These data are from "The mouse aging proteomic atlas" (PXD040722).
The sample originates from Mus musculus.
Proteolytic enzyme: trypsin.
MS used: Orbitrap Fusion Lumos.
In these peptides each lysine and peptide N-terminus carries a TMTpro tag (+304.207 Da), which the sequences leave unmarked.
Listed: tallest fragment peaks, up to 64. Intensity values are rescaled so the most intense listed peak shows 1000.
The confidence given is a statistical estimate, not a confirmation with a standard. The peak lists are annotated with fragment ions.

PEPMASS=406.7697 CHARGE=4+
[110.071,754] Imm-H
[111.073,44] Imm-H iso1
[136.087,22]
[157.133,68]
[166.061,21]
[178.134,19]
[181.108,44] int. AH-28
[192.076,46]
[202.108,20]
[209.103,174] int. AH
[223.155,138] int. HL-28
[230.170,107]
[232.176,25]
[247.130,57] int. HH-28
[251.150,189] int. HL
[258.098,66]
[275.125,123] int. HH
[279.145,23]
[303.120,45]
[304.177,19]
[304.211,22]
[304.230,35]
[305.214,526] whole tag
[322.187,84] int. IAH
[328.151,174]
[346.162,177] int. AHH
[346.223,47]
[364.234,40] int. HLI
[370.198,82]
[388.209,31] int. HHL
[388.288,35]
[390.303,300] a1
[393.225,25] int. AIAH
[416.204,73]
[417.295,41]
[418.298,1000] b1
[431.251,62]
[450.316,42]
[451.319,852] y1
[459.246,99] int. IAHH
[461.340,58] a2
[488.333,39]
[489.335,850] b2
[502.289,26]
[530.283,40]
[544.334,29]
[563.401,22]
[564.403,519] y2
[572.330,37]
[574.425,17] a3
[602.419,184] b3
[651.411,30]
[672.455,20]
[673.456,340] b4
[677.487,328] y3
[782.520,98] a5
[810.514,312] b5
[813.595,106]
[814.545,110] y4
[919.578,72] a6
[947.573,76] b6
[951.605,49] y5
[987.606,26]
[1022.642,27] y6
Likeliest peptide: LAIAHHLIK, very high
Monoisotopic mass: 1623.0481 Da
Error: +1.0 ppm
Intensity explained: 84%
Bonds covered: 8 of 8
Source protein: NAD(P)H pyrophosphatase NUDT13, mitochondrial (Nudt13, Q8JZU0)
Position in protein: 331-339
Protein's organism: Mus musculus
Stretches of unproven order: none